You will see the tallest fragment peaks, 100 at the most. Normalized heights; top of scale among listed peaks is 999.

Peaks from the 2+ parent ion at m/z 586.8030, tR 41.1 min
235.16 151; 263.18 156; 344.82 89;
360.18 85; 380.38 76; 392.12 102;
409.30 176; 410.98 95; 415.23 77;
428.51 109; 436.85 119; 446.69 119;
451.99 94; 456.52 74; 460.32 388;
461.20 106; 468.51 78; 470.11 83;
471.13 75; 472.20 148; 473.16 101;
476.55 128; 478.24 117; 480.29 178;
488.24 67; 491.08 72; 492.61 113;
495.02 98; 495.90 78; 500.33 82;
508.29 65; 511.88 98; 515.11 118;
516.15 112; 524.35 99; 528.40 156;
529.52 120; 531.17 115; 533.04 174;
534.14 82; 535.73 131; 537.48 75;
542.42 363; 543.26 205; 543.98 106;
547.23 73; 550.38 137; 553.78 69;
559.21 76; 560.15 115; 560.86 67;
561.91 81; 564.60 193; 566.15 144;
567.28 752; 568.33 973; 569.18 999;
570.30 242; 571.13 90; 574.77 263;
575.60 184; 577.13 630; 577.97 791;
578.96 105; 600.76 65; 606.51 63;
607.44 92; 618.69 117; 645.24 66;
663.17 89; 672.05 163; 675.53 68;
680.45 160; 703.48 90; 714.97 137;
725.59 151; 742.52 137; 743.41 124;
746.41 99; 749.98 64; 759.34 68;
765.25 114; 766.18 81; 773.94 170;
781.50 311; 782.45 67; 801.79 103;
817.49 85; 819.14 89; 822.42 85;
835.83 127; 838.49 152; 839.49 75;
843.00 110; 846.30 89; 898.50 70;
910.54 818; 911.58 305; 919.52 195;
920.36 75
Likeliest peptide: YVETLSAYAR - 0.99
Modified residues: none
Molecular formula: C53H81N13O17
Calculated mass: 1171.5873 Da
Error: +3.5 ppm
Explained intensity: 26%
Bond coverage: 6 of 9
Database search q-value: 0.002
Precursor neutral mass: 1171.591 Da
Residues the ladder does not order: Y1-V2, Y8-R10
Identified fragments:
y3: 409.30
y4: 480.29
y5: 567.28
y6: 680.45
y7: 781.50
y8: 910.54
b2: 263.18
b5: 606.51
y5-NH3: 550.38
b6-H2O: 675.53
b7-H2O: 746.41
a2: 235.16
precursor-H2O++: 577.97
y7 13C: 782.45
y8 13C: 911.58

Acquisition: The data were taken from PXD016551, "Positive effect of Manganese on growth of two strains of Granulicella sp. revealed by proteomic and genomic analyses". The biological material was derived from Granulicella sp. Digestion was done with trypsin. These are CID spectra acquired on LTQ Orbitrap Velos. Fragment masses are of low resolution, good to about 0.5 m/z.